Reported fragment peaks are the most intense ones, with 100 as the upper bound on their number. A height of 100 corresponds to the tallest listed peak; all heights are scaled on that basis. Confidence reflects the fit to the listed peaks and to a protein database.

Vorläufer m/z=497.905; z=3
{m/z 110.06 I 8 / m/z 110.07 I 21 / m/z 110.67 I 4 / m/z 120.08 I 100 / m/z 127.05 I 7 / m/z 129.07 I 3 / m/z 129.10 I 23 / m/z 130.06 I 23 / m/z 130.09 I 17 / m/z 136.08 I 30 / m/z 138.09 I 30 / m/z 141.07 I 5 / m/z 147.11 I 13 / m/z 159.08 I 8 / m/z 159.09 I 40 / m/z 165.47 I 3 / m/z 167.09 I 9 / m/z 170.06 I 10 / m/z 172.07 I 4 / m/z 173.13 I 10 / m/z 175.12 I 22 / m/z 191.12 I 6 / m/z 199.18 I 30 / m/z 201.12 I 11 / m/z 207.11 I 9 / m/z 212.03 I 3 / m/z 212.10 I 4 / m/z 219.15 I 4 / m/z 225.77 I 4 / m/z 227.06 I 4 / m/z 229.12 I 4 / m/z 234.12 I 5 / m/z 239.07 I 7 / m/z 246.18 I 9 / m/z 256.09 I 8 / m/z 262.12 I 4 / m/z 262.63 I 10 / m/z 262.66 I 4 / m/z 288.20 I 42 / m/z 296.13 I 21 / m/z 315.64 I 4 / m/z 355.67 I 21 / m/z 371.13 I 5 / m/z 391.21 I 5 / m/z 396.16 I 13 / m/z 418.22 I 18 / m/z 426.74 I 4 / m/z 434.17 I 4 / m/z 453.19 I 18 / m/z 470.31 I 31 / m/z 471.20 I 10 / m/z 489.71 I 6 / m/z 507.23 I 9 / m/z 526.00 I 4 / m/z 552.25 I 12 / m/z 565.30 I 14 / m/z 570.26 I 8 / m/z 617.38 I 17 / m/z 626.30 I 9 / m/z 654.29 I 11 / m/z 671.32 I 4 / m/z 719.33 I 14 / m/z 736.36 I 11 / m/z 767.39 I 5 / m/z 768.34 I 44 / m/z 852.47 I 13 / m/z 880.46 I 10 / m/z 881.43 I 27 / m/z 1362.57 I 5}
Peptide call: EFHGVWGNFD(cam)VK
Estimated confidence: fairly high
PTMs: carbamidomethylation on D10; Formula: C70H94N18O19; Explained intensity: 36%; Bond coverage: 7 of 11; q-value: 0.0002; Measured neutral mass: 1490.693 Da; Residues whose order the peaks leave open: E1-G4, G7-N8
Fragment ions:
imm. H	110.07
imm. F	120.08
y1-H2O	129.10
y1-NH3	130.09
y1	147.11
imm. W	159.09
y2	246.18
b3-H2O	396.16
y3	418.22
b4-H2O	453.19
b4	471.20
b5-H2O	552.25
y4	565.30
b5	570.26
y6-NH3	719.33
y6	736.36

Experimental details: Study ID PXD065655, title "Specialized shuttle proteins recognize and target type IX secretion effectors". In terms of species, the sample is from Flavobacterium johnsoniae. Sample details: strain: CJ1827 (streptomycin-resistant derivative of ATCC 17061); material: cell lysate; medium: Casitone Yeast Extract (CYE); extract: anti-GFP co-immunoprecipitation after DSSO cross-linking. Proteins were cut into peptides with trypsin. Instrument of acquisition: Q Exactive Plus. Fragment m/z values are singly charged equivalents where a charge could be assigned, and as recorded otherwise.